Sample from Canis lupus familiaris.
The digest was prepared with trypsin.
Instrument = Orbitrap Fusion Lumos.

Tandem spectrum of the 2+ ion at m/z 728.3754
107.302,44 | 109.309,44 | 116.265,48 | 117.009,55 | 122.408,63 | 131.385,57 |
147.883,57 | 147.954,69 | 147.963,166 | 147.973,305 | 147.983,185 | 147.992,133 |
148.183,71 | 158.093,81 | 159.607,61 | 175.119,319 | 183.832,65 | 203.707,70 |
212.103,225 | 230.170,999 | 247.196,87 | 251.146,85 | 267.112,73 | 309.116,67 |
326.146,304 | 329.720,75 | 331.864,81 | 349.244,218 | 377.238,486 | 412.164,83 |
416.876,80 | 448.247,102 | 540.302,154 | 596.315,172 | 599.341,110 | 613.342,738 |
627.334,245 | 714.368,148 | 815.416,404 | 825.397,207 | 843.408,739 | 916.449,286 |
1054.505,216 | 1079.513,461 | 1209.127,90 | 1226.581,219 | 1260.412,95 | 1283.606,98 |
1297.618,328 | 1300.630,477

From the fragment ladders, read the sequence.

Precursor: m/z 728.3754; charge: 2+; neutral mass: 1454.736 Da.

y series read C-terminus first; origin at water plus a proton (19.018):
y1 175.119: +156.101 = R
y ion 613.342: +438.223 = a gap that this step does not resolve
y ion 916.449: +303.107 = a gap that this step does not resolve
y ion 1079.513: +163.064 = Y
Last y -> MH+ (whole peptide): 376.23 = F with the terminal +229.16

The b series is read from the N-terminus and starts from a proton (1.007):
b1 377.238: +376.231 = F with the terminal +229.16
b2 540.302: +163.064 = Y
b3 627.334: +87.032 = S
b4 714.368: +87.034 = S
b5 843.408: +129.040 = E
b7 1054.505: +211.097 = a gap (could be N + P, in either order)
Subtracting water and the last b ion from MH+: 383.23 = a gap that this step does not resolve

Between the cleavages of b 1054.505 and y 175.119, by the precursor mass: 227.13 = a gap (could be A + R, or L/I + N, or Q + V, in either order)

What the steps support is [TMT6plex]-FYSSE<gap 211.097><gap 227.13>R; they leave the rest open.

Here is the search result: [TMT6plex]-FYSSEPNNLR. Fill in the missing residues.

211.097: PN, 211.096 by calculation
227.13: NL, 227.127 by calculation
Whole peptide: calculated 1454.736 Da, measured 1454.736.

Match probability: 0.99
Matched peaks: 175.119 = y(1); 613.342 = y(5); 916.449 = y(8); 1079.513 = y(9); 377.238 = b(1); 540.302 = b(2); 627.334 = b(3); 714.368 = b(4); 843.408 = b(5); 1054.505 = b(7); 158.093 = y(1)-17; 596.315 = y(5)-17; 825.397 = b(5)-18; 349.244 = a(1); 599.341 = a(3); 815.416 = a(5); 212.103 = internal-PN; 326.146 = internal-PNN; 230.170 = intact tag